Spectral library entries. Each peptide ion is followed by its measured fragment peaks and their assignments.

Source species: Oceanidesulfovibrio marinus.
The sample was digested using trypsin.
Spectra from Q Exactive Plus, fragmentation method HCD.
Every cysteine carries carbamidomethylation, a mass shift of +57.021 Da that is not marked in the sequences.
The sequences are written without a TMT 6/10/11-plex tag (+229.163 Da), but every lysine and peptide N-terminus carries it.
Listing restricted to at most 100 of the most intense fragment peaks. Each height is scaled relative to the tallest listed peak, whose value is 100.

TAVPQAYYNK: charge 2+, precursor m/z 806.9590
110.071 3
115.087 2
123.618 2
136.075 3 immonium Y
169.133 1 int. VP-CO
173.149 3
175.119 2
175.156 3
176.160 5
188.159 2
197.128 2 int. VP
201.615 3
201.626 3
201.734 2
201.751 2
201.859 2
211.143 2
226.118 4 int. PQ
229.166 2
230.170 50 cleaved tag
248.180 3
253.165 5
256.165 3
287.190 3
297.155 4 int. PQA
301.662 2
303.222 3 a1
310.212 1
313.243 2
330.268 1
331.217 14 b1
358.228 2
374.259 5 a2
376.275 27 y1
384.243 3 b2-H2O
384.271 2
395.239 2
401.250 2
402.254 56 b2
412.266 22
460.219 2 int. PQAY
473.327 19 a3
483.313 2 b3-H2O
487.308 2
490.318 12 y2
500.320 4
501.322 100 b3
505.317 37
556.800 6 y7 2+
591.360 2
600.854 2
606.333 2 y8 2+
606.823 2
620.345 3
653.381 11 y3
670.392 3
678.905 2
684.423 4
691.384 2
726.434 4 b5
744.926 3
753.933 12
774.409 5
775.368 2
775.429 2
784.473 5
784.954 5
792.430 6
797.476 10 b6
797.963 9
798.452 11
816.444 9 y4
887.481 7 y5
891.492 4
955.467 2
960.533 4 b7
1004.584 3
1015.540 2 y6
1095.574 3 y7-NH3
1107.651 21
1111.594 2
1112.593 72 y7
1123.602 1 b8
1200.702 17
1211.660 4 y8
1236.696 3
1237.671 2
1238.645 2
1254.714 3
1255.683 2
1282.701 4 y9
1382.802 2
1383.760 3
1437.788 2
1438.769 2
1453.837 9
1454.826 13
1455.812 15
1457.821 10
1458.802 8
Probability correct: 0.99